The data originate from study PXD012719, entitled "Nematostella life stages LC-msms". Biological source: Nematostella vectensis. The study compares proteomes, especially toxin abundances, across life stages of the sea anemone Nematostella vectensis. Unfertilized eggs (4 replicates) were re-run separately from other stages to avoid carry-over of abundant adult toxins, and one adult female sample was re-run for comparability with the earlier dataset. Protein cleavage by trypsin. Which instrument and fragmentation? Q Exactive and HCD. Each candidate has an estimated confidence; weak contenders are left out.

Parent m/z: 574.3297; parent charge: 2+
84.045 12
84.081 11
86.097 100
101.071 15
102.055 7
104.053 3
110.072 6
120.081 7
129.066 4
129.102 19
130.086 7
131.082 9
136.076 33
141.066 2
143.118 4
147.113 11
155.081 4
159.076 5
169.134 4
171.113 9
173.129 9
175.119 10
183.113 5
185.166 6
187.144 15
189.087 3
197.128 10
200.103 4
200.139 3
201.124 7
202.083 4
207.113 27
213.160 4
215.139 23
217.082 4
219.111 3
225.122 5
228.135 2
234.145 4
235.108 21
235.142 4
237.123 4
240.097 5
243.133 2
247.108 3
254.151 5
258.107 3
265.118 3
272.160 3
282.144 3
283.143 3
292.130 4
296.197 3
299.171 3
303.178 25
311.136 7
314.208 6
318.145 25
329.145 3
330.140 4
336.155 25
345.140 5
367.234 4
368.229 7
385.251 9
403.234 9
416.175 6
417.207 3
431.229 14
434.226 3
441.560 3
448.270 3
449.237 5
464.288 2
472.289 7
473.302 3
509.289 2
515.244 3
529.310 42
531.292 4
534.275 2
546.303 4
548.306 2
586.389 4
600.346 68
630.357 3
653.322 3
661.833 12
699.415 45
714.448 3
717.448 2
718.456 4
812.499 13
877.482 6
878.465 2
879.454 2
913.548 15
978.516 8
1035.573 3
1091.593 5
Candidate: AYTLVAGSPLR [99%]
PTMs: none
Monoisotopic mass: 1146.6397 Da
Bond coverage: 8 of 10
Organism: Nematostella vectensis
Precursor neutral mass: 1146.645 Da
Stretches of unproven order: A1-Y2, P9-L10
Annotation: {"y1": 175.119, "y3": 385.251, "y4": 472.289, "y5": 529.310, "y6": 600.346, "y7": 699.415, "y8": 812.499, "y9": 913.548, "b2": 235.108, "b3": 336.155, "b4": 449.237, "b5": 548.306, "y3-NH3": 368.229, "y9-H2O++": 448.270, "b3-H2O": 318.145, "b4-H2O": 431.229, "a2": 207.113, "int(AG-CO)": 101.071, "int(AG)": 129.066, "int(VA-CO)": 143.118, "int(VA)": 171.113, "int(LV-CO)": 185.166, "int(TL-CO)": 187.144, "int(TL-H2O)": 197.128, "int(LV)": 213.160, "int(TL)": 215.139, "int(VAG)": 228.135, "int(YT-CO)": 237.123, "int(YT-H2O)": 247.108, "int(YT)": 265.118, "int(TLV-H2O)": 296.197, "int(TLV)": 314.208, "Imm-L/I": 86.097, "Imm-Y": 136.076}